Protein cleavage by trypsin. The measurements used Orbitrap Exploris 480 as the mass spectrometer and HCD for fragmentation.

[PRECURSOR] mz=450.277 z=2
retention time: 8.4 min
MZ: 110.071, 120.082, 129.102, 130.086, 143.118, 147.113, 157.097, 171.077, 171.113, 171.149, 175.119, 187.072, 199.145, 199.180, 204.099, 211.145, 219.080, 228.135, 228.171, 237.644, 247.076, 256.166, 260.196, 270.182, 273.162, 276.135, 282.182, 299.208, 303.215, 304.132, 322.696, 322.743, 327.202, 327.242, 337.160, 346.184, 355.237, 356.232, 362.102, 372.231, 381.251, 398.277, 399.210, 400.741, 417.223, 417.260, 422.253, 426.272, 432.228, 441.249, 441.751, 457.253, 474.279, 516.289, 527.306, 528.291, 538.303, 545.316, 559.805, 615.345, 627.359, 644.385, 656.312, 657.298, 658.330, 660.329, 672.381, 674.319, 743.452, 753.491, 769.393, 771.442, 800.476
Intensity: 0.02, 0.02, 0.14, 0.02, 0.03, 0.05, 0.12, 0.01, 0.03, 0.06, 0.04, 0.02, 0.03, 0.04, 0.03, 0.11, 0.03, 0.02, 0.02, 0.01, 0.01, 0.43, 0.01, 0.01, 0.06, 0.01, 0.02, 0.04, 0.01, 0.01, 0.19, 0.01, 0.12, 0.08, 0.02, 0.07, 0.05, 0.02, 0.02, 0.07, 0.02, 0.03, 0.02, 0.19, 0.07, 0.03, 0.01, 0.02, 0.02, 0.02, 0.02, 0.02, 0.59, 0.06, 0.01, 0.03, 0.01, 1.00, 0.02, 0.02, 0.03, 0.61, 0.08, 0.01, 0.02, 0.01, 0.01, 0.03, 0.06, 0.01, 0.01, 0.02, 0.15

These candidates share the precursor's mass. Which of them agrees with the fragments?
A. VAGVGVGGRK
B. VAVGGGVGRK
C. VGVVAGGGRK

VGVVAGGGRK, option C. Matched fragment ions of the b and y series: 8 for A, 8 for B and 17 for C.

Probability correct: 99%
Peak assignments: 147.113 y1 | 303.215 y2 | 417.260 y4 | 474.279 y5 | 237.644 y5^2+ | 545.316 y6 | 273.162 y6^2+ | 644.385 y7 | 322.696 y7^2+ | 743.452 y8 | 372.231 y8^2+ | 800.476 y9 | 400.741 y9^2+ | 157.097 b2 | 256.166 b3 | 355.237 b4 | 426.272 b5 | 130.086 y1-NH3 | 457.253 y5-NH3 | 528.291 y6-NH3 | 627.359 y7-NH3 | 129.102 a2 | 228.171 a3 | 327.242 a4 | 398.277 a5 | 143.118 int. VA-CO | 171.113 int. VA | 171.149 int. VV-CO | 199.145 int. VV | 228.135 int. VAG | 270.182 int. VVA | 327.202 int. GVVA